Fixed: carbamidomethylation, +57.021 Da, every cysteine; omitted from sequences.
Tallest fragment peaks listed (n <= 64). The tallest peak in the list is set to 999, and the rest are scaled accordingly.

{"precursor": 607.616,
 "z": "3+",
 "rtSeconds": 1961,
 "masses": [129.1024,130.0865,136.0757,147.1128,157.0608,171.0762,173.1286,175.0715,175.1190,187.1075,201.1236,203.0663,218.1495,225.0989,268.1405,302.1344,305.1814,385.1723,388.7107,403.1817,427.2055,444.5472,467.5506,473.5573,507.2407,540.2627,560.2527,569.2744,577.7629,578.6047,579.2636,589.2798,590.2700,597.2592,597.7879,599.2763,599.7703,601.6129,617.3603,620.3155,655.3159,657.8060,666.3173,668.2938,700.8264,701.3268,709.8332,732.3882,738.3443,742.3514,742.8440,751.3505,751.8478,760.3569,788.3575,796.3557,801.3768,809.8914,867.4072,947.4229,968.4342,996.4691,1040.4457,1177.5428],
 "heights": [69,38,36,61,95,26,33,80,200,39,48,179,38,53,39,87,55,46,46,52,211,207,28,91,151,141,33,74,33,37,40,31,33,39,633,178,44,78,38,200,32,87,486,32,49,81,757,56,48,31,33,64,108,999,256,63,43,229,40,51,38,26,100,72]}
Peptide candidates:
1. SDVTSHGTMERPANYR [0.99]
Bond coverage: 10 of 15
From protein: Putative membrane protein (PBR_2084, D8DY48)
Location: 237-252
Residues the ladder does not order: T8-E10, P12-Y15
Fragment ions: 175.1190 [y1+]; 620.3155 [y5+]; 388.7107 [y6++]; 569.2744 [y9++]; 597.7879 [y10++]; 666.3173 [y11++]; 709.8332 [y12++]; 760.3569 [y13++]; 507.2407 [y13+++]; 809.8914 [y14++]; 540.2627 [y14+++]; 867.4072 [y15++]; 578.6047 [y15+++]; 203.0663 [b2+]; 302.1344 [b3+]; 403.1817 [b4+]; 1177.5428 [y10-NH3+]; 589.2798 [y10-NH3++]; 657.8060 [y11-NH3++]; 700.8264 [y12-H2O++]; 701.3268 [y12-NH3++]; 751.3505 [y13-H2O++]; 751.8478 [y13-NH3++]; 801.3768 [y14-NH3++]; 385.1723 [b4-H2O+]; 175.0715 [a2+]; 601.6129 [precursor-H2O+++]; 173.1286 [int. VT-CO]; 201.1236 [int. VT]; 225.0989 [int. SH]; 136.0757 [imm. Y]

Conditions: Material from Segatella baroniae B14 was analysed. Sample conditions: strain: B14; material: cells; medium: M2-B. Proteins were subjected to digestion with trypsin. Recorded with HCD fragmentation (instrument: Q Exactive HF).